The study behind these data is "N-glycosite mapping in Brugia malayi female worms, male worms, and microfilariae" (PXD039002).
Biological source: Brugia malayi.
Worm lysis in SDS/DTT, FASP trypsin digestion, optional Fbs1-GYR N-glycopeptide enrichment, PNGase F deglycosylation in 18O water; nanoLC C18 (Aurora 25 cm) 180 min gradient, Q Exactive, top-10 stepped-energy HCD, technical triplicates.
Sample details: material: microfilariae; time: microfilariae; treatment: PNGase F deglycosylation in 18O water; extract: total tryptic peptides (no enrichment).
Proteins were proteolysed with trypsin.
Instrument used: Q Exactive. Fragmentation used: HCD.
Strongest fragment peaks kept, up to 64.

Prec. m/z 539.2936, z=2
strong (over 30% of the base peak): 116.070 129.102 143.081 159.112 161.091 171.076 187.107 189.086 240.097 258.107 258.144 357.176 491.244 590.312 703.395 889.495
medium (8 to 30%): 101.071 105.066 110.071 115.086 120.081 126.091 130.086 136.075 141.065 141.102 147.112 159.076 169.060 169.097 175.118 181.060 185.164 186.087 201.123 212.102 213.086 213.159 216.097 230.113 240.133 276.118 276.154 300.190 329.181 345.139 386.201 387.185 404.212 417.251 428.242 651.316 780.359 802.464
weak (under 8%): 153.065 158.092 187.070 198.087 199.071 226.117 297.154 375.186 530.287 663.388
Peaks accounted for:
| m/z | ion |
|---|---|
| 101.071 | imm. Q |
| 129.102 | y1-H2O |
| 130.086 | y1-NH3 |
| 147.112 | y1 |
| 159.112 | int. SV-CO |
| 161.091 | a2 |
| 169.097 | int. SV-H2O |
| 171.076 | b2-H2O |
| 185.164 | int. VI-CO |
| 187.107 | int. SV |
| 189.086 | b2 |
| 198.087 | int. SQ-H2O |
| 213.159 | int. VI |
| 216.097 | int. SQ |
| 258.107 | b3-H2O |
| 258.144 | y2-H2O |
| 276.118 | b3 |
| 276.154 | y2 |
| 300.190 | int. SVI |
| 345.139 | int. SQE |
| 357.176 | b4-H2O |
| 375.186 | b4 |
| 386.201 | y3-H2O |
| 387.185 | y3-NH3 |
| 404.212 | y3 |
| 491.244 | y4 |
| 530.287 | precursor-H2O 2+ |
| 590.312 | y5 |
| 703.395 | y6 |
| 802.464 | y7 |
| 889.495 | y8 |
Candidate sequences:
* STSVIVSQEK (99%)
PTMs: none
Elemental formula: C45H80N12O18
Monoisotopic mass: 1076.5714 Da
Precursor mass error: +1.2 ppm
Share of listed intensity explained: 67%
Bond coverage: 8 of 9
Neutral mass: 1076.573 Da
Order taken from the database: S1-T2